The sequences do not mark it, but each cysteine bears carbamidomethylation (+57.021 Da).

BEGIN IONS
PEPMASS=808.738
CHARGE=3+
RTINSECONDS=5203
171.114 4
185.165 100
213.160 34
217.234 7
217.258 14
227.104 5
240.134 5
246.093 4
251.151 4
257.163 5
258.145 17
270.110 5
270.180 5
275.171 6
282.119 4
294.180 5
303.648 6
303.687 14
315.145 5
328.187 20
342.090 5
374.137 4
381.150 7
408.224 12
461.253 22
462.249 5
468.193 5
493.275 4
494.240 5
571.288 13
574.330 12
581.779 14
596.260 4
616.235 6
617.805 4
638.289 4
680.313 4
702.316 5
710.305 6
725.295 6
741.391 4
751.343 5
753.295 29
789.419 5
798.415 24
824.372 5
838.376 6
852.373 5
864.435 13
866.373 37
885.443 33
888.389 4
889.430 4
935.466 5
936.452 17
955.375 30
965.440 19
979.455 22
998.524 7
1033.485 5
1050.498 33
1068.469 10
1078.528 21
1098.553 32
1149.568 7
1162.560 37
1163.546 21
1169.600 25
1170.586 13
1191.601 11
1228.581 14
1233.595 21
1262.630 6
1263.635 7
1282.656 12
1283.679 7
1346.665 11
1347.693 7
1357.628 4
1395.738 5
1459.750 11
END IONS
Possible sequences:
1) IVDAWNEHLIAPEM[+15.9949]NTLWQK, secure
Modified residues: oxidation on M14 | Elemental formula: C110H166N28O32S | Bonds covered: 11 of 19 | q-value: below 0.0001
Annotation: [(185.165, "a2"), (213.160, "b2"), (258.145, "y2-NH3"), (275.171, "y2"), (328.187, "b3"), (374.137, "internal PEM[+15.9949]"), (381.150, "internal NEH"), (461.253, "y3"), (493.275, "internal EHLI"), (574.330, "y4"), (581.779, "y9++"), (789.419, "y6"), (936.452, "y7"), (965.440, "b8"), (1078.528, "b9"), (1098.553, "y9-CH4SO"), (1162.560, "y9"), (1191.601, "b10"), (1233.595, "y10"), (1262.630, "b11"), (1263.635, "b11 13C"), (1346.665, "y11"), (1459.750, "y12")]

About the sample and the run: Sampled organism(s): Streptococcus mutans serotype C. Conditions of this sample: material: cytoplasmic membrane; medium: Terleckyj defined medium; genotype: wild type. Proteins were proteolysed with trypsin. Instrument of acquisition: Q Exactive HF.